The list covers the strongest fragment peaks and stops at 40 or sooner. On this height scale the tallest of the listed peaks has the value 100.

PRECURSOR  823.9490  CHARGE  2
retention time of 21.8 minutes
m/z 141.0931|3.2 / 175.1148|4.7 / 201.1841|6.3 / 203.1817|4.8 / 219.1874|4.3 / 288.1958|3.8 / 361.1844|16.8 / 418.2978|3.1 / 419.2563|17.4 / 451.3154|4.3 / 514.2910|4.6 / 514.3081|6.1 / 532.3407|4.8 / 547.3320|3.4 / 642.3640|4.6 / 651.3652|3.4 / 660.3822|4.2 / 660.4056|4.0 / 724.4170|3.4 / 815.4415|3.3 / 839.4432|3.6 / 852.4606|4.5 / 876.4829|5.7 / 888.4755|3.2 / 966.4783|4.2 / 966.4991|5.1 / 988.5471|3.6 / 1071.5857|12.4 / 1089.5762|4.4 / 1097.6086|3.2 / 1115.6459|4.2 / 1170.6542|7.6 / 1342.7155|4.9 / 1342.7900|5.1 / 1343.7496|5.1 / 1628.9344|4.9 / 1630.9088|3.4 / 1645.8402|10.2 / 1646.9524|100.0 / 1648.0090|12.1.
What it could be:
  (+304.21)-NIQVIVVTDGER, probability 90%
PTMs: an iTRAQ 8-plex tag on the N-terminus
Formula: C64[13C]7H123N20[15N]O23
Precursor error: -28.6 ppm
Intensity explained: 16%
Backbone bonds with an ion: 5 of 11
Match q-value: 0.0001
Precursor neutral mass: 1645.883 Da
Peak annotations: {"y3": 361.1844, "b1": 419.2563, "b2": 532.3407, "b3": 660.4056, "y8": 888.4755, "y10-H2O": 1097.6086}

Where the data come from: Species sampled: Arachis hypogaea. Sample details: run type: fraction series; material: shell; extract: high-pH reversed-phase peptide fraction; itraq channels: mixed treatment conditions. Enzyme used for proteolysis: trypsin. Which instrument? TripleTOF 5600.